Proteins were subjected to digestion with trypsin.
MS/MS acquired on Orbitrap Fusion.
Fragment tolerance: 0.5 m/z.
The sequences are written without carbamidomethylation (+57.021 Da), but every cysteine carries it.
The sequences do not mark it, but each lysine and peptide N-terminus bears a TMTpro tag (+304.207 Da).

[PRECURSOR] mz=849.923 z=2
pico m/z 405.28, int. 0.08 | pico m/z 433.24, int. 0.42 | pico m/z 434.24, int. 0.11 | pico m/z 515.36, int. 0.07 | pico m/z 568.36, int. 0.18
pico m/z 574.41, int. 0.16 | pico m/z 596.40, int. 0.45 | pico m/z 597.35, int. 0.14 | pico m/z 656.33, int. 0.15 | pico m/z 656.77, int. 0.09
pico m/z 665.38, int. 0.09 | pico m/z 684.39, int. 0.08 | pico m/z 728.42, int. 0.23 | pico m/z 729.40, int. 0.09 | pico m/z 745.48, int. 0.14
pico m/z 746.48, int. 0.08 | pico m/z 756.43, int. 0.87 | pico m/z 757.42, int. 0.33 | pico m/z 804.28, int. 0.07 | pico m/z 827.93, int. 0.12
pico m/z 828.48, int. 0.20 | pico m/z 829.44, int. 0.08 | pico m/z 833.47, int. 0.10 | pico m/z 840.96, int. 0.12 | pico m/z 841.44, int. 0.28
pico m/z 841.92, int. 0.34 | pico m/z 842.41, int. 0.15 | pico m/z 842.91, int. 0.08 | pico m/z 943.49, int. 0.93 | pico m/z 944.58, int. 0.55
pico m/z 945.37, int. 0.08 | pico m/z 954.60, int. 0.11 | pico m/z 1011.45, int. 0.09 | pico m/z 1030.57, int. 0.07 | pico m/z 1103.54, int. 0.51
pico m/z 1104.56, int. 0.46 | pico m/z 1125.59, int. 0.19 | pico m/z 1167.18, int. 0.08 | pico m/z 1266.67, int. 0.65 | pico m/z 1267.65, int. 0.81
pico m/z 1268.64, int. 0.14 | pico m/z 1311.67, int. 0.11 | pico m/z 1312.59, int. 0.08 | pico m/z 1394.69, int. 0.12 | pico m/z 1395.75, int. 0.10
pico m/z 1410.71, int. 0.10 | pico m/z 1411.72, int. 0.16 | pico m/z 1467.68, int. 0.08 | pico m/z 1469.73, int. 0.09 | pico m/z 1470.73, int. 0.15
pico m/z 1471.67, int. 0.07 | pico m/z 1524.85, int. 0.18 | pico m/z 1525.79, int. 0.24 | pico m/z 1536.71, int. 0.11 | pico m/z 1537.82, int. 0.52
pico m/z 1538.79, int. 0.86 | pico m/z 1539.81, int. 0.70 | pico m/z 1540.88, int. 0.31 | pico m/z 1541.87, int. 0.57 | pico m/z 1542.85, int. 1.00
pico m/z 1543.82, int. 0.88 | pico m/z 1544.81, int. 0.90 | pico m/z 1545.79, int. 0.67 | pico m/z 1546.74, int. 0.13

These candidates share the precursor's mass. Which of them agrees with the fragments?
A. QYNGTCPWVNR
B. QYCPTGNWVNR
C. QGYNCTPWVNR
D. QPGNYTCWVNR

Answer: B

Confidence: 99%
Assignments: 405.28 = a1 | 433.24 = b1 | 434.24 = b1 isotope | 568.36 = a2 | 574.41 = y4 | 596.40 = b2 | 597.35 = b2 isotope | 728.42 = a3 | 745.48 = y6 | 746.48 = y6 isotope | 756.43 = b3 | 757.42 = b3 isotope | 828.48 = y7-H2O | 840.96 = prec-H2O++ | 943.49 = y8 | 944.58 = y8 isotope | 954.60 = b5 | 1011.45 = b6 | 1103.54 = y9 | 1125.59 = b7 | 1266.67 = y10 | 1311.67 = b8 | 1312.59 = b8 isotope | 1410.71 = b9 | 1524.85 = b10